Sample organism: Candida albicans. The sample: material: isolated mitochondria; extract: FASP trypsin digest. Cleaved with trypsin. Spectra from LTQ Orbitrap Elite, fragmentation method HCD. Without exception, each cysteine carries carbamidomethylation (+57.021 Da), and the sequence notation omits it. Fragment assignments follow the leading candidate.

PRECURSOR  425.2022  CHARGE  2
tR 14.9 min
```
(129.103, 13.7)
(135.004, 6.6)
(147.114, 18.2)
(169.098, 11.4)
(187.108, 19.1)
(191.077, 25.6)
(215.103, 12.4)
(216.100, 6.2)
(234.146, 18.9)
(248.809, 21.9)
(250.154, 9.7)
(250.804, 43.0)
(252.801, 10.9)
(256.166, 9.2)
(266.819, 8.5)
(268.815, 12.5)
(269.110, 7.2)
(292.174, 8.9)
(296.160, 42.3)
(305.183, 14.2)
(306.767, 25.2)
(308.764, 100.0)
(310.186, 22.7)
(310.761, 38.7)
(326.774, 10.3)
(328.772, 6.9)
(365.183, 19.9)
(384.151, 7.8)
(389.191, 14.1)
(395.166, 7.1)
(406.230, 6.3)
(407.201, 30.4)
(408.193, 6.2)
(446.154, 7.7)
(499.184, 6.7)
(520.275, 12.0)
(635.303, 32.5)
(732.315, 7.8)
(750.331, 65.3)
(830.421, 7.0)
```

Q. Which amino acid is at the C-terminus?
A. Residue: lysine (K).

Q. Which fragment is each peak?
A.
mz,ion
147.114,y1
234.146,y2
305.183,y3
406.230,y4
520.275,y5
635.303,y6
750.331,y7
215.103,b2
129.103,y1-H2O
732.315,y7-H2O
187.108,a2
446.154,int DDNT

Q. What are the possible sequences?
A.
* VDDNTASK 0.99